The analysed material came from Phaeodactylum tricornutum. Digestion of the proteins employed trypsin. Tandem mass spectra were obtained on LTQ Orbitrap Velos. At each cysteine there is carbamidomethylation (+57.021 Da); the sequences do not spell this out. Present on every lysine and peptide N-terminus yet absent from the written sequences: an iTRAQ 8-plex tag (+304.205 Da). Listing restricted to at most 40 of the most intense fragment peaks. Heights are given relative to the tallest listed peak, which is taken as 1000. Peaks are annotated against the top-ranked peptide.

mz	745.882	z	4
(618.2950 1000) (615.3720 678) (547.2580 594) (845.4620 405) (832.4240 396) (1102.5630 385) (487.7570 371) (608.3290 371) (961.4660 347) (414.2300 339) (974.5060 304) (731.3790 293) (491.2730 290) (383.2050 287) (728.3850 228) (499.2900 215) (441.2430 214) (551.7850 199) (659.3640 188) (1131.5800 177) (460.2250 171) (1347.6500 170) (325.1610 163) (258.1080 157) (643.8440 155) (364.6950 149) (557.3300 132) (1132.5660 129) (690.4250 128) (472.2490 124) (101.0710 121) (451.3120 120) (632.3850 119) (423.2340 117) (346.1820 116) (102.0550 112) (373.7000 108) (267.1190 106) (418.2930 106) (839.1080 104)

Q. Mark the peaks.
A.
imm. Q 101.0710
imm. E 102.0550
internal EQ 258.1080
y3 346.1820
y4 460.2250
b2 491.2730
y5 547.2580
y6 618.2950
b4 659.3640
b5-18 728.3850
y7 731.3790
y8 832.4240
b6 845.4620
y9 961.4660
b7 974.5060
b8 1102.5630
y11 1131.5800
y13 1347.6500

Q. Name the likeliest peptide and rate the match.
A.
* DAPASVEQLASFLSEGLETLASNGNR - 99%